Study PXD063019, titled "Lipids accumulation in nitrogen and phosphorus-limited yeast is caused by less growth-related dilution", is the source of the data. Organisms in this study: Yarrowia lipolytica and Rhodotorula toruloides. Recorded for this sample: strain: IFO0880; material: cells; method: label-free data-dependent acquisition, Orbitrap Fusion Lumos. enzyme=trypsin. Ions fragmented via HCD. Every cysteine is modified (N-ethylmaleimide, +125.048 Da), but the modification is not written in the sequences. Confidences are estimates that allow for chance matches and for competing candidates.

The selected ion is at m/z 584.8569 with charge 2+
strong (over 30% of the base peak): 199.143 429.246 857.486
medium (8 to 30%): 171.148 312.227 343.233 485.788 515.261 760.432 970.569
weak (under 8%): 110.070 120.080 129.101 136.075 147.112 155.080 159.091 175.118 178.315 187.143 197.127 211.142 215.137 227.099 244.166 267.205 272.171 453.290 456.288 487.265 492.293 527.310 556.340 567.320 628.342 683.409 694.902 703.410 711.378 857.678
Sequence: VVLPGFGGVPVK
P(correct): 0.99
Elemental formula: C57H93N13O13
Monoisotopic mass: 1167.7016 Da
Bonds covered: 7 of 11
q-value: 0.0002
Residues whose order the peaks leave open: G7-V9, P10-V11
Fragment assignments: 147.112 is y1, 343.233 is y3, 556.340 is y6, 703.410 is y7, 760.432 is y8, 857.486 is y9, 429.246 is y9(2+), 970.569 is y10, 485.788 is y10(2+), 199.143 is b2, 312.227 is b3, 129.101 is y1-H2O, 171.148 is a2, 155.080 is int PG, 197.127 is int VP, 211.142 is int LP, 515.261 is int PGFGGV, 120.080 is immonium F